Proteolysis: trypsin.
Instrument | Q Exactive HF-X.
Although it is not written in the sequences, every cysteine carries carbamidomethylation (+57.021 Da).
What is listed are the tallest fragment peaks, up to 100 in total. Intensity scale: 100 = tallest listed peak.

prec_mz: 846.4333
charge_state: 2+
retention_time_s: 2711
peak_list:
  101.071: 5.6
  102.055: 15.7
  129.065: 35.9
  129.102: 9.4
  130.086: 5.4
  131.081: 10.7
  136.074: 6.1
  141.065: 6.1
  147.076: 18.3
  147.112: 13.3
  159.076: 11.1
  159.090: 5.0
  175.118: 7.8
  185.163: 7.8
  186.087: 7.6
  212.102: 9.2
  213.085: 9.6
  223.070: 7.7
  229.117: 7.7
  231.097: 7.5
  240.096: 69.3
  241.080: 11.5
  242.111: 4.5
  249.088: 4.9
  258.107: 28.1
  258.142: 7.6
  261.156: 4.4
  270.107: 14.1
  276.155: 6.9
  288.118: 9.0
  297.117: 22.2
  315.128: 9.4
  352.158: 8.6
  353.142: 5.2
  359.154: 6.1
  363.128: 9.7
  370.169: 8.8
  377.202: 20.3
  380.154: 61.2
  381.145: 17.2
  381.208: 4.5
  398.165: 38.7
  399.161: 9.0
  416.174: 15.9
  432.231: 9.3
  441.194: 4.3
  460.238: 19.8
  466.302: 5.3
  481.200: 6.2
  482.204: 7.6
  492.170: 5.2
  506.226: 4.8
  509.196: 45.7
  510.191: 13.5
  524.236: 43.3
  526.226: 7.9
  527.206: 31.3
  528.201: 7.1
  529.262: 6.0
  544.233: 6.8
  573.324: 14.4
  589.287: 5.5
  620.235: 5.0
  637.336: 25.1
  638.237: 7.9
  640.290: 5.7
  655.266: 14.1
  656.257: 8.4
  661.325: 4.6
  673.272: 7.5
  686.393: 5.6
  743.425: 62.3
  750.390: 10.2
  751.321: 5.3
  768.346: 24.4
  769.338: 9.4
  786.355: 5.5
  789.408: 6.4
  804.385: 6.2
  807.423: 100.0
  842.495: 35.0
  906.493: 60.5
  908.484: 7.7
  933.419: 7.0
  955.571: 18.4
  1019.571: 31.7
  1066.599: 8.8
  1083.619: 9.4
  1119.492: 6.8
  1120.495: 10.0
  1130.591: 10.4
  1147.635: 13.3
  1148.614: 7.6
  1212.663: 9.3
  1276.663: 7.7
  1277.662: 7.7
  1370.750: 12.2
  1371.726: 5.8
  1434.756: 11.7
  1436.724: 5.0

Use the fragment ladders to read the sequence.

Neutral mass 1690.852 Da (precursor m/z 846.4333, 2+).

y ions, from the C-terminus, starting at water plus a proton (19.018):
y1 147.112: +128.094 = K
y2 276.155: +129.043 = E
y3 377.202: +101.047 = T
y4 524.236: +147.034 = M(+15.99)
y6 750.390: +226.154 = a mass that would fit L/I + L/I
y7 807.423: +57.033 = G
y8 906.493: +99.070 = V
y9 1019.571: +113.078 = L/I
y10 1147.635: +128.064 = Q
y11 1276.663: +129.028 = E
Interval from the last y ion to the full peptide (MH+): 415.20 = a stretch that the mass alone does not identify

b series, N-terminal end first, starting from the mass of a proton (1.007):
b2 258.107: +257.100 = possibly A + W, or C(+57.02) + P, or E + Q (order not shown)
b3 315.128: +57.021 = G
b4 416.174: +101.046 = T
b6 673.272: +257.098 = possibly A + W, or C(+57.02) + P, or E + Q (order not shown)
b7 786.355: +113.083 = L/I

These singly charged ions give only part of the sequence: {257.100}GTEQLVG{226.154}M[Oxidation]TEK. Mass does not tell L from I, so L stands for either.

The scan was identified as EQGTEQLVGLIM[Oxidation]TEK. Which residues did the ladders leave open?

Gap 257.100 -> EQ (257.101)
Gap 226.154 -> LI (226.168)
Calculated mass 1690.845 Da; observed 1690.852 Da.

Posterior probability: 99%
Labelled peaks:
- y1, 147.11
- y2, 276.16
- y3, 377.20
- y4, 524.24
- y6, 750.39
- y7, 807.42
- y8, 906.49
- y9, 1019.57
- y10, 1147.64
- y11, 1276.66
- y13, 1434.76
- b2, 258.11
- b3, 315.13
- b4, 416.17
- b6, 673.27
- b7, 786.36
- y1-H2O, 129.10
- y1-NH3, 130.09
- y2-H2O, 258.14
- y4-CH4SO, 460.24
- y4-H2O, 506.23
- y5-CH4SO, 573.32
- y7-CH4SO, 743.43
- y7-H2O, 789.41
- y8-CH4SO, 842.50
- y9-CH4SO, 955.57
- y10-NH3, 1130.59
- y13-CH4SO, 1370.75
- b2-H2O, 240.10
- b2-NH3, 241.08
- b3-H2O, 297.12
- b4-H2O, 398.17
- b5-H2O, 527.21
- b6-H2O, 655.27
- b6-NH3, 656.26
- b7-H2O, 768.35
- b7-NH3, 769.34
- a1, 102.06
- int GT-CO, 131.08
- int GT-H2O, 141.07
- int GT, 159.08
- int QG, 186.09
- int TE-H2O, 213.09
- int TE, 231.10
- int M[Oxidation]T, 249.09
- int GTE-H2O, 270.11
- int GTE, 288.12
- int TEQ, 359.15
- Imm-Q, 101.07
- y11 M+1, 1277.66